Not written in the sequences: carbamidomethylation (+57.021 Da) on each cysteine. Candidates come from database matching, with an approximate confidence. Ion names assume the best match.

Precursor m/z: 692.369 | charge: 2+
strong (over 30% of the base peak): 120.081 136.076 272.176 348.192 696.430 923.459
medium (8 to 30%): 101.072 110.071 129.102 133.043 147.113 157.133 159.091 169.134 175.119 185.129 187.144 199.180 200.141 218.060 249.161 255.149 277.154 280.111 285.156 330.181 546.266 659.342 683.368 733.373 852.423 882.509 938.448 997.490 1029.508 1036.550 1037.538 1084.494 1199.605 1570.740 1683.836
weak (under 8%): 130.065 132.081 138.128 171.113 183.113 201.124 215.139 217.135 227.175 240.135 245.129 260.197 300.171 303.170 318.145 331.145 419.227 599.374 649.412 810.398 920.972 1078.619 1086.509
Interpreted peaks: 129.102 y1-H2O, 136.076 imm. Y, 147.113 y1, 157.133 a2, 159.091 imm. W, 185.129 b2, 260.197 y2, 330.181 b3-H2O, 348.192 b3, 419.227 int(AYLA), 683.368 p-H2O 2+, 852.423 y6, 923.459 y7, 1036.550 y8, 1199.605 y9
Sequences that fit:
1. IAYLAYENWIK [0.99]
PTMs: none
Molecular formula: C68H98N14O17
Matched intensity: 36%
Cleavages seen: 6 of 10
Species: Nematostella vectensis

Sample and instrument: The sample derives from Nematostella vectensis. Digestion enzyme: trypsin. MS used: Q Exactive. Note that fragments of known charge are reported as if singly charged.